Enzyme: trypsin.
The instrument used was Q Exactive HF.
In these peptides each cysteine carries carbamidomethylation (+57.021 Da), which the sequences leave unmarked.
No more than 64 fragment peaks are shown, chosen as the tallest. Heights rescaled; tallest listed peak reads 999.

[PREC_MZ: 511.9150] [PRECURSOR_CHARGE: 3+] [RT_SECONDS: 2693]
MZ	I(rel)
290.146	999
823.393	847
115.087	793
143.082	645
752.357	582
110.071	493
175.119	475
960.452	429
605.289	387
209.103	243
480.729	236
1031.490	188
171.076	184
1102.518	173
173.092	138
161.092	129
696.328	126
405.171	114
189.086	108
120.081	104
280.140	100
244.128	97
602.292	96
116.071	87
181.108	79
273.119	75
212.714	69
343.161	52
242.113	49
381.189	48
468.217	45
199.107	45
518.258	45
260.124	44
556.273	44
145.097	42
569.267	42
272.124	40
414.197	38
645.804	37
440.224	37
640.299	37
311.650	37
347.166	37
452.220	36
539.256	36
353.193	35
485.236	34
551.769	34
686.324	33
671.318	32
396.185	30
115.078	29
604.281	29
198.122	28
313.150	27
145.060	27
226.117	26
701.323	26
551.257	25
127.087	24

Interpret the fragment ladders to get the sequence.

The 3+ precursor ion, m/z 511.9150, has neutral mass 1532.723 Da.

y series (read from the C-terminus; start 19.018, water plus a proton):
y1 175.119: +156.101 = R
y2 290.146: +115.027 = D
y3 405.171: +115.025 = D
y4 518.258: +113.087 = L/I
y5 605.289: +87.031 = S
y6 752.357: +147.068 = F
y7 823.393: +71.036 = A
y8 960.452: +137.059 = H
y9 1031.490: +71.038 = A
y10 1102.518: +71.028 = A
Interval from the last y ion to the full peptide (MH+): 431.21 = an open gap

From the N-terminus, the b series, with one proton (1.007) as its origin:
b2 143.082: +142.075 = maybe A + A
b3 244.128: +101.046 = T

From b 244.128, y 1102.518 and the neutral mass: 188.09 = a gap that fits S + T (order open)

From these steps alone: <142.075>T<188.09>AAHAFSLDDR. L = Leu or Ile.

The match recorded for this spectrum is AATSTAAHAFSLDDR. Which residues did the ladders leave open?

Gap 142.075 -> AA (142.074)
Gap 188.09 -> ST (188.080)
Peptide mass: 1532.722 Da (calculated).

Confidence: 0.99
Marked peaks:
110.071  H immonium
115.087  a2
120.081  F immonium
143.082  b2
145.097  int(AT-28)
161.092  int(TS-28)
171.076  int(TS-18)
173.092  int(AT)
175.119  y1
181.108  int(AH-28)
189.086  int(TS)
209.103  int(AH)
226.117  b3-18
242.113  int(ATS-18)
244.128  b3
260.124  int(ATS)
273.119  y2-17
280.140  int(AAH)
290.146  y2
313.150  b4-18
347.166  b8-18^2
381.189  int(TAAH)
405.171  y3
414.197  b5-18
480.729  y8^2
485.236  b6-18
518.258  y4
551.769  y10^2
556.273  b7-18
602.292  y11^2
605.289  y5
645.804  y12^2
696.328  y13^2
752.357  y6
823.393  y7
960.452  y8
1031.490  y9
1102.518  y10